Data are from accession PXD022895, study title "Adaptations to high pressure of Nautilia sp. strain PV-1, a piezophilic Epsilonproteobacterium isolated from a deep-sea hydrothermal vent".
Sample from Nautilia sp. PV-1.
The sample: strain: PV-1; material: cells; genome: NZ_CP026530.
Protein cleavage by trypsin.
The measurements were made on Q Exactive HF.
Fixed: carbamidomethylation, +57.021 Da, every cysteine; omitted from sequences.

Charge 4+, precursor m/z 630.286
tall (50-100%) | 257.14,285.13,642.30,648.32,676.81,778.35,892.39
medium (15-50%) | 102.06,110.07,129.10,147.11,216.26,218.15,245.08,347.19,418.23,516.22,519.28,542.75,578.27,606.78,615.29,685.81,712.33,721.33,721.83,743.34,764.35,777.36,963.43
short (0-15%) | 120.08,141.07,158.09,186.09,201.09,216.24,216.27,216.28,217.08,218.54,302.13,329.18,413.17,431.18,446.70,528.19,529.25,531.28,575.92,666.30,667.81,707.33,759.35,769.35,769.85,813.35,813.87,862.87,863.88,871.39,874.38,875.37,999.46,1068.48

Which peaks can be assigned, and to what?
147.11: y1
218.15: y2
347.19: y3
418.23: y4
519.28: y5
648.32: y6
777.36: y7
892.39: y8
446.70: y8(2+)
963.43: y9
285.13: b2
516.22: b5
615.29: b6
743.34: b7
542.75: b10(2+)
578.27: b11(2+)
606.78: b12(2+)
642.30: b13(2+)
685.81: b14(2+)
721.33: b15(2+)
778.35: b16(2+)
813.87: b17(2+)
871.39: b18(2+)
129.10: y1-18
329.18: y3-18
759.35: y7-18
874.38: y8-18
875.37: y8-17
676.81: b14-18(2+)
712.33: b15-18(2+)
769.35: b16-18(2+)
769.85: b16-17(2+)
862.87: b18-17(2+)
257.14: a2
158.09: AN-28 internal
186.09: AN internal
201.09: AE internal
217.08: DE-28 internal
245.08: DE internal
302.13: ETA internal
431.18: EETA internal
102.06: immonium E
110.07: immonium H
120.08: immonium F
721.83: b15(2+) 13C

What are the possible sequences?
HFSSGVQFGHAGASANADEETAEAK (near certain, 99%)

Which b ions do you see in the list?
b2, b5, b6, b7, b10, b11, b12, b13, b14, b15, b16, b17 and b18.